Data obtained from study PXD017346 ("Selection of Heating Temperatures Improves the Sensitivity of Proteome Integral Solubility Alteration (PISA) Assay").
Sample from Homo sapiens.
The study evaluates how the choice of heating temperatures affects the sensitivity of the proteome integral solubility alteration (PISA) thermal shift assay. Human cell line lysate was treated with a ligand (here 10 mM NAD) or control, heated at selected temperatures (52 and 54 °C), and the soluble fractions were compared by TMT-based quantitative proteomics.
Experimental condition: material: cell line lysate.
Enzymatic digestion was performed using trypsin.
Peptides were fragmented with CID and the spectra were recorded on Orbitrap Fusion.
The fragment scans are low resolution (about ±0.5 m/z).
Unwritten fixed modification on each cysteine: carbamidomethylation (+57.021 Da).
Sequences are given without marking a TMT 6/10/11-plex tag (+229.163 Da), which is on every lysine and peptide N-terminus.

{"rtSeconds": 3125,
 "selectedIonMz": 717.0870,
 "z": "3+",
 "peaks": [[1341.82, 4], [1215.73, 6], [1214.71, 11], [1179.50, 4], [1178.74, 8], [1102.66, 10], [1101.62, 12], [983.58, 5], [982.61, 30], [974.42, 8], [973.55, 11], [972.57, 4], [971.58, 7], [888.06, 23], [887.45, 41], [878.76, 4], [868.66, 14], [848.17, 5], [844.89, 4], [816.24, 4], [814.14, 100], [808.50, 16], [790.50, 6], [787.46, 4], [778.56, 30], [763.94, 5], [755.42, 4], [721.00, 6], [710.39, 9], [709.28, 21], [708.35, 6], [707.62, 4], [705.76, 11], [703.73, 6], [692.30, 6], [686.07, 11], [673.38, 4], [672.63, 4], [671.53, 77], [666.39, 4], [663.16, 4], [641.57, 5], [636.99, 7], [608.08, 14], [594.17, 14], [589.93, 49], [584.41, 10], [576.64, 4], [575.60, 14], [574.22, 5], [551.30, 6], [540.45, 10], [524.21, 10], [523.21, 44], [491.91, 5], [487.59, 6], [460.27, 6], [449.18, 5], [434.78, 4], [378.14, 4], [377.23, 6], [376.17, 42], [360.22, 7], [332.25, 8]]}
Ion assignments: 376.17 is y(1) | 523.21 is y(2) | 594.17 is y(3) | 709.28 is y(4) | 808.50 is y(5) | 971.58 is y(6) | 584.41 is y(8) 2+ | 755.42 is b(5) | 868.66 is b(6) | 982.61 is b(7) | 491.91 is b(7) 2+ | 540.45 is b(8) 2+ | 1178.74 is b(9) | 589.93 is b(9) 2+ | 1341.82 is b(10) | 671.53 is b(10) 2+ | 721.00 is b(11) 2+ | 778.56 is b(12) 2+ | 814.14 is b(13) 2+ | 887.45 is b(14) 2+ | 692.30 is y(4)-NH3 | 377.23 is y(1) iso1 | 524.21 is y(2) iso1 | 710.39 is y(4) iso1 | 972.57 is y(6) iso1 | 983.58 is b(7) iso1
Likeliest peptide: LGINQINPVYVDAFK (99%)
Modified residues: only the fixed ones; Formula: C95[13C]8H163N21[15N]2O26; Theoretical neutral mass: 2148.2349 Da; Precursor mass error: +2.0 ppm; Explained intensity: 68%; Protein's organism: Homo sapiens; Observed mass: 2148.239 Da; Order taken from the database: L1-Q5